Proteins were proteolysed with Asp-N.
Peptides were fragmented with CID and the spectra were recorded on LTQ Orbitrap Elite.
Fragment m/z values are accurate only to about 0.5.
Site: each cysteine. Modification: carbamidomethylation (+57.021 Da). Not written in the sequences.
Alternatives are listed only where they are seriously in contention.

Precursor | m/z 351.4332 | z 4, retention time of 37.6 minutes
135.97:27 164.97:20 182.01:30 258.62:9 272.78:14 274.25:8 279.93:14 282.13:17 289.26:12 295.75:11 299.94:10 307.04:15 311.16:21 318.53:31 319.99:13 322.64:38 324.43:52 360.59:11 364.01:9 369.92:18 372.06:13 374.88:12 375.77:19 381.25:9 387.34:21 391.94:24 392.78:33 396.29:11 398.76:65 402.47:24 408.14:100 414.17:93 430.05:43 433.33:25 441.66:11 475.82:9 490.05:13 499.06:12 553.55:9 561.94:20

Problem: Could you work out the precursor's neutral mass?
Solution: (m/z − 1.00728) × 4 = 1401.704 Da.

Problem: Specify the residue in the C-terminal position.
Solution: Y, tyrosine.

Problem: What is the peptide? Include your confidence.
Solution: DKYHALHKEVY
Probability correct: 99%
Other possibilities: n/a

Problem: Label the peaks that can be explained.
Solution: 135.97 imm(Y); 182.01 y1; 272.78 b4++; 408.14 b10+++; 430.05 y10+++ or y7++; 433.33 b7++; 499.06 y8++; 561.94 b9++